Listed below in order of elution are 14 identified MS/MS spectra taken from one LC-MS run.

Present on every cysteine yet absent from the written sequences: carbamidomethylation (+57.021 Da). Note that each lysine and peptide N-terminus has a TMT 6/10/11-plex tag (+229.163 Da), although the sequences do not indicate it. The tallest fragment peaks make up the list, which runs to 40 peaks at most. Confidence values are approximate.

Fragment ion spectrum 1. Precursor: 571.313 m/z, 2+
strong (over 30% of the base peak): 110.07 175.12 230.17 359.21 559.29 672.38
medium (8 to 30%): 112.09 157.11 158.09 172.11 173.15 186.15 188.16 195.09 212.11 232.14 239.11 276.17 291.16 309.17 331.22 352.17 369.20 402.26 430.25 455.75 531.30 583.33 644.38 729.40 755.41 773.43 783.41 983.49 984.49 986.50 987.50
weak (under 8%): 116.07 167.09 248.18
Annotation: {"175.12": "y1 +R", "232.14": "y2 +G", "369.20": "y3 +H", "583.33": "y5 +LT", "783.41": "y7 +AE", "359.21": "b1 +E", "430.25": "b2 +A", "559.29": "b3 +E", "672.38": "b4 +L", "773.43": "b5 +T", "455.75": "b6^2+ +H", "157.11": "y1-18", "158.09": "y1-17", "352.17": "y3-17", "755.41": "b5-18", "331.22": "a1", "402.26": "a2", "531.30": "a3", "644.38": "a4", "167.09": "internal HG-28", "195.09": "internal HG", "239.11": "internal TH", "110.07": "imm(H)", "112.09": "imm(R-17)", "230.17": "cleaved tag"}
Match: EAELTHGR [0.99]
Explained intensity: 80%; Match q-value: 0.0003; Observed mass: 1140.611 Da; Residues the ladder does not order: none

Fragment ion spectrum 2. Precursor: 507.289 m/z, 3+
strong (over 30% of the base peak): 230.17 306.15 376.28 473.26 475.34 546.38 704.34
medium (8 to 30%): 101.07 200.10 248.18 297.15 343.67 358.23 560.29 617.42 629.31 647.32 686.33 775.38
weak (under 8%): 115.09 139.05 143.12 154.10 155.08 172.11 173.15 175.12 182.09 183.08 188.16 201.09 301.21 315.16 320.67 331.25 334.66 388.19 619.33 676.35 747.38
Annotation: {"376.28": "y1 +K", "475.34": "y2 +V", "546.38": "y3 +A", "617.42": "y4 +A", "301.21": "b1 +A", "358.23": "b2 +G", "473.26": "b3 +D", "560.29": "b4 +S", "647.32": "b5 +S", "704.34": "b6 +G", "775.38": "b7 +A", "629.31": "b5-18", "686.33": "b6-18", "619.33": "a5", "676.35": "a6", "747.38": "a7", "172.11": "internal AQ-28", "200.10": "internal AQ", "101.07": "imm(Q)", "230.17": "cleaved tag"}
Match: AGDSSGAQAAVK [0.99]
Explained intensity: 71%; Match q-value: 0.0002; Protein match: Photosystem II Psb31 protein domain-containing protein (EHUX00137_LOCUS14896, A0A7S3S662); Location: 133-144; Observed mass: 1518.845 Da; Residues the ladder does not order: none

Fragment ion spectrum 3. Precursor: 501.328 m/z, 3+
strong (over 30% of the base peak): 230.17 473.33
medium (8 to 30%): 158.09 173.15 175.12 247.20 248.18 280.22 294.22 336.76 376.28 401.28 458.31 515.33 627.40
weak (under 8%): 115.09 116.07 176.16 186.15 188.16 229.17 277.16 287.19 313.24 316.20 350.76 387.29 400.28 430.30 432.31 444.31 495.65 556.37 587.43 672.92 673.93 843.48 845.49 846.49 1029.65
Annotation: {"376.28": "y1 +K", "473.33": "y2 +P", "587.43": "b1 +K", "294.22": "b1^2+", "350.76": "b2^2+ +L", "401.28": "b3^2+ +T", "458.31": "b4^2+ +N", "1029.65": "b5 +N", "515.33": "b5^2+", "495.65": "precursor-17^3+", "230.17": "cleaved tag"}
Match: KLTNNPK [0.99]
Explained intensity: 50%; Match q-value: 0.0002; Protein match: Small ribosomal subunit protein uS3c (rps3, Q4G359); Location: 99-105; Observed mass: 1500.962 Da; Residues the ladder does not order: none

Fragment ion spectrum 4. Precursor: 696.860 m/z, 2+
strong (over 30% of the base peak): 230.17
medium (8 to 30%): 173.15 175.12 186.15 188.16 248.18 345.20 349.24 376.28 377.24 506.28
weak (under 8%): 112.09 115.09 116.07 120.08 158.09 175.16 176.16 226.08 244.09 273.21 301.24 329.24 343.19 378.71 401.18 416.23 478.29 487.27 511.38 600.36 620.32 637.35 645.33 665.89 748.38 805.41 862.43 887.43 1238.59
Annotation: {"175.12": "y1 +R", "645.33": "y6", "887.43": "y8 +NQ", "377.24": "b1 +F", "506.28": "b2 +E", "620.32": "b3 +N", "748.38": "b4 +Q", "805.41": "b5 +G", "862.43": "b6 +G", "158.09": "y1-17", "401.18": "y3-17", "349.24": "a1", "478.29": "a2", "112.09": "imm(R-17)", "120.08": "imm(F)", "230.17": "cleaved tag"}
Match: FENQGGLNER [0.99]
Explained intensity: 57%; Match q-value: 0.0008; Protein match: Uncharacterized protein (EMIHUDRAFT_438507, R1G3P4); Location: 117-126; Observed mass: 1391.705 Da; Residues the ladder does not order: L7-E9

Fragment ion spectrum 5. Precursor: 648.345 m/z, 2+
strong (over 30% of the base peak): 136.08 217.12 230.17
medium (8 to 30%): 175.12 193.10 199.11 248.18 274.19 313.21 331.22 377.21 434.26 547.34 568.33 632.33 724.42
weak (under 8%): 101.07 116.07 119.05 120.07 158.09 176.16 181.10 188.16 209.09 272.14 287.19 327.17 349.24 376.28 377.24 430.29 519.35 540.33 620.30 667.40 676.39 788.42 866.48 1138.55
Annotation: {"175.12": "y1 +R", "620.30": "y5", "377.24": "b1 +F", "434.26": "b2 +G", "547.34": "b3 +I", "676.39": "b4 +E", "158.09": "y1-17", "349.24": "a1", "519.35": "a3", "101.07": "imm(Q)", "230.17": "cleaved tag"}
Match: FGIEQTSER [0.90]
Explained intensity: 27%; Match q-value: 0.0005; Protein match: Succinate-semialdehyde dehydrogenase [NAD(P)] (EMIHUDRAFT_432606, R1DVE7); Location: 492-500; Observed mass: 1294.675 Da; Residues the ladder does not order: Q5-E8

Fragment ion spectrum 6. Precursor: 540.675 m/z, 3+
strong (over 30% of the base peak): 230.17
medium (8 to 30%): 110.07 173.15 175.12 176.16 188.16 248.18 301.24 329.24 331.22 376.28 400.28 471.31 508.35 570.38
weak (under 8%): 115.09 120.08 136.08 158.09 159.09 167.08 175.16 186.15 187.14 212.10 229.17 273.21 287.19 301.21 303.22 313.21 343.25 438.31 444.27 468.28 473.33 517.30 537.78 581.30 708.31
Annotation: {"376.28": "y1 +K", "438.31": "y4^2+ +AAK", "331.22": "b1 +T", "517.30": "b2 +W", "303.22": "a1", "159.09": "imm(W)", "230.17": "cleaved tag"}
Match: TWVEAAKK [0.99]
Explained intensity: 39%; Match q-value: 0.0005; Observed mass: 1619.003 Da; Residues the ladder does not order: V3-E4, A5-K7

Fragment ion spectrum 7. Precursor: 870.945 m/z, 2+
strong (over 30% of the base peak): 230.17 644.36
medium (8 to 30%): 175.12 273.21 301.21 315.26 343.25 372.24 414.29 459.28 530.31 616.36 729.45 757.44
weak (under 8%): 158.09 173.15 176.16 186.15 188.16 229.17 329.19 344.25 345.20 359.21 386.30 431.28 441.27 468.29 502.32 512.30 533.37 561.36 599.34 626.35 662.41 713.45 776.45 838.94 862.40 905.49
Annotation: {"175.12": "y1 +R", "343.25": "b1 +L", "414.29": "b2 +A", "561.36": "b3 +F", "662.41": "b4 +T", "776.45": "b5 +N", "905.49": "b6 +E", "158.09": "y1-17", "329.19": "y3-64", "315.26": "a1", "386.30": "a2", "533.37": "a3", "838.94": "precursor-64^2+", "230.17": "cleaved tag"}
Match: LAFTNEQSVEAM[Oxidation]R [0.90]
Explained intensity: 30%; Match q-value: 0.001; Protein match: 30S ribosomal protein S15 (EMIHUDRAFT_429394, R1DET5); Location: 98-110; Observed mass: 1739.875 Da; Residues the ladder does not order: Q7-M12

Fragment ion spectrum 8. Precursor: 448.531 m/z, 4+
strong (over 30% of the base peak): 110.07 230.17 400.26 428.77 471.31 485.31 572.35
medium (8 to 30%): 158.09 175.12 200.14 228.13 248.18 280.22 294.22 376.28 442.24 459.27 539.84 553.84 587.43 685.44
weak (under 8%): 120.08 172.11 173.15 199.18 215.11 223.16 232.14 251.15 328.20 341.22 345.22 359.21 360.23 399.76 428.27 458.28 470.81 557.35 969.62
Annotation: {"175.12": "y1 +R", "232.14": "y2 +G", "345.22": "y3 +L", "459.27": "y4 +N", "572.35": "y5 +I", "685.44": "y6 +I", "587.43": "b1 +K", "294.22": "b1^2+", "400.26": "b3^2+ +PD", "428.77": "b4^2+ +G", "969.62": "b5 +I", "485.31": "b5^2+", "553.84": "b6^2+ +H", "158.09": "y1-17", "215.11": "y2-17", "328.20": "y3-17", "442.24": "y4-17", "200.14": "internal IN-28", "223.16": "internal IH-28", "228.13": "internal IN", "251.15": "internal IH", "341.22": "internal IIN", "110.07": "imm(H)", "230.17": "cleaved tag"}
Match: KPDGIHIINLGR [0.99]
Explained intensity: 74%; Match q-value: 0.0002; Protein match: Small ribosomal subunit protein uS2 (EHUX00137_LOCUS29396, R1E369); Location: 42-53; Observed mass: 1790.095 Da; Residues the ladder does not order: P2-D3

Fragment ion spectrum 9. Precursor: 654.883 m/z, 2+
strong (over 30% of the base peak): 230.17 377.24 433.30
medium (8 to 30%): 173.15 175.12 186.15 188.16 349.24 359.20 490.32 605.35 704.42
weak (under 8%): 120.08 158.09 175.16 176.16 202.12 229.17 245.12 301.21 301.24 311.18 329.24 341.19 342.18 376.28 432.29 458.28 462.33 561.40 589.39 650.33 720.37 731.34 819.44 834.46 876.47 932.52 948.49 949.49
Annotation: {"376.28": "y1 +K", "433.30": "y2 +G", "605.35": "y4 +GD", "720.37": "y5 +D", "819.44": "y6 +V", "932.52": "y7 +L", "377.24": "b1 +F", "490.32": "b2 +L", "589.39": "b3 +V", "704.42": "b4 +D", "876.47": "b6 +GD", "349.24": "a1", "462.33": "a2", "561.40": "a3", "120.08": "imm(F)", "230.17": "cleaved tag"}
Match: FLVDGDGK [0.99]
Explained intensity: 69%; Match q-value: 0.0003; Observed mass: 1307.751 Da; Residues the ladder does not order: G5-D6

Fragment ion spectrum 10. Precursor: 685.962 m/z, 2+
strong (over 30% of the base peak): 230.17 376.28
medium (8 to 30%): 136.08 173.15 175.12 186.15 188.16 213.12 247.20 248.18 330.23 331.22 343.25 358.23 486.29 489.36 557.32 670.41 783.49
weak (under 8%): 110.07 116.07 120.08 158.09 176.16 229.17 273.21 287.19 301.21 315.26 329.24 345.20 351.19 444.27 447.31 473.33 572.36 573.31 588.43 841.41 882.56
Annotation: {"376.28": "y1 +K", "489.36": "y2 +I", "588.43": "y3 +V", "358.23": "b1 +Q", "486.29": "b2 +Q", "557.32": "b3 +A", "670.41": "b4 +L", "783.49": "b5 +L", "882.56": "b6 +V", "330.23": "a1", "230.17": "cleaved tag"}
Match: QQALLVIK [0.99]
Explained intensity: 50%; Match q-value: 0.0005; Protein match: Ribosome maturation protein SBDS (EMIHUDRAFT_453755, R1CR96); Location: 153-160; Observed mass: 1369.909 Da; Residues the ladder does not order: none

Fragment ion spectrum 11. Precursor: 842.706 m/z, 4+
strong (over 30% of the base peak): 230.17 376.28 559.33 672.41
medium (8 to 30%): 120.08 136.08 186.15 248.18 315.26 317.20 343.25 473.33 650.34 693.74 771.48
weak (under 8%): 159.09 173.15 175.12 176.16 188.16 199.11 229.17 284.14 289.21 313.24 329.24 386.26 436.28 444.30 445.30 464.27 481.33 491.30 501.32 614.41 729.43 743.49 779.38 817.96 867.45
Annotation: {"376.28": "y1 +K", "491.30": "y2 +D", "481.33": "y4^2+ +IK", "817.96": "y10^2+", "693.74": "y12^3+ +SK", "317.20": "b1 +S", "464.27": "b2 +F", "650.34": "b4 +AD", "779.38": "b5 +E", "867.45": "b11^2+", "289.21": "a1", "436.28": "a2", "120.08": "imm(F)", "159.09": "imm(W)", "230.17": "cleaved tag"}
Match: SFADEFTFDSKPWSSSEIKDK [0.90]
Explained intensity: 47%; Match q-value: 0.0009; Protein match: Light harvesting protein (Lhcf21_1, R1CGG7); Location: 2-22; Observed mass: 3366.795 Da; Residues the ladder does not order: A3-D4, F6-D9, S10-K11, P12-E17, I18-K19

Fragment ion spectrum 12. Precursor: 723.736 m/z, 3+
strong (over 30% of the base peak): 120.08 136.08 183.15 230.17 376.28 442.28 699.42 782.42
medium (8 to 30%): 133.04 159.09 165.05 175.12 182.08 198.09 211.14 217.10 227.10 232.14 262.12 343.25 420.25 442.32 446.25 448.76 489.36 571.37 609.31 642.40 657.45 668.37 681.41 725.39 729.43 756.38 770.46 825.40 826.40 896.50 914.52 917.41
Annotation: {"175.12": "y1 +R", "232.14": "y2 +G", "442.28": "y4 +PL", "668.37": "y6 +PE", "725.39": "y7 +G", "782.42": "y8 +G", "343.25": "b1 +L", "442.32": "b2 +V", "571.37": "b3 +E", "642.40": "b4 +A", "699.42": "b5 +G", "770.46": "b6 +A", "914.52": "b8 +SG", "681.41": "b5-18", "896.50": "b8-18", "183.15": "internal PL-28", "211.14": "internal PL", "227.10": "internal PE", "262.12": "internal FN", "120.08": "imm(F)", "230.17": "cleaved tag"}
Match: LVEAGASGLFNVGGPEPLGR [0.99]
Explained intensity: 60%; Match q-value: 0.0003; Observed mass: 2168.186 Da; Residues the ladder does not order: S7-G8, L9-V12, P15-E16, P17-L18

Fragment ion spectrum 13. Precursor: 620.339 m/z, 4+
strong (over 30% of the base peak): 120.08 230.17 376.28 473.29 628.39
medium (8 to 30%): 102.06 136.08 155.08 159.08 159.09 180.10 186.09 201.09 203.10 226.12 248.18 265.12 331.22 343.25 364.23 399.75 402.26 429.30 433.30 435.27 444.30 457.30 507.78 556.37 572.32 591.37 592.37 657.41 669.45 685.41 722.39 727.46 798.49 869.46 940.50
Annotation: {"376.28": "y1 +K", "433.30": "y2 +G", "591.37": "y4 +GT", "343.25": "b1 +I", "628.39": "b4 +GLD", "727.46": "b5 +V", "798.49": "b6 +A", "507.78": "y9-18^2+", "102.06": "imm(E)", "120.08": "imm(F)", "230.17": "cleaved tag"}
Match: IGLDVAAAEFMVPGTGEGTGK [0.90]
Explained intensity: 46%; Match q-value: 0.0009; Protein match: phosphopyruvate hydratase (ENO1, R1ELY8); Location: 263-283; Observed mass: 2477.327 Da; Residues the ladder does not order: G2-D4, A7-E17, G18-T19

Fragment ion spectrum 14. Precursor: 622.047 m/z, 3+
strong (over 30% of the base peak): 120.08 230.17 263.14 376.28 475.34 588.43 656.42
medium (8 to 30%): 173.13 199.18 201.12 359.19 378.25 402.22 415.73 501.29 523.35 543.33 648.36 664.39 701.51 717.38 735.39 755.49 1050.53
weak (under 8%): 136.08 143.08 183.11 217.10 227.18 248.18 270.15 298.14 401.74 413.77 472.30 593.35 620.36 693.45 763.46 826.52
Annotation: {"376.28": "y1 +K", "475.34": "y2 +V", "588.43": "y3 +L", "701.51": "y4 +L", "402.22": "b2 +GD", "501.29": "b3 +V", "648.36": "b4 +F", "735.39": "b5 +S", "1050.53": "b8 +LSD", "717.38": "b5-18", "620.36": "a4", "173.13": "internal SL-28", "183.11": "internal SL-18", "199.18": "internal IL-28", "201.12": "internal SL", "227.18": "internal IL", "120.08": "imm(F)", "230.17": "cleaved tag"}
Match: GDVFSLSDILLVK [0.99]
Explained intensity: 68%; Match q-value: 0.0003; Protein match: Large ribosomal subunit protein bL21c (rpl21, Q4G3E8); Location: 32-44; Observed mass: 1863.119 Da; Residues the ladder does not order: G1-D2, L6-D8

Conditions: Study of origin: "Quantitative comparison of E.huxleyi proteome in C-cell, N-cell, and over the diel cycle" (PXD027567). The sample was obtained from Emiliania huxleyi. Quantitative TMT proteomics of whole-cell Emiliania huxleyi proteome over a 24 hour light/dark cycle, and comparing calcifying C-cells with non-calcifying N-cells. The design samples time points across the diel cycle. For digestion, trypsin was used. Spectra were recorded on Q Exactive HF using HCD fragmentation.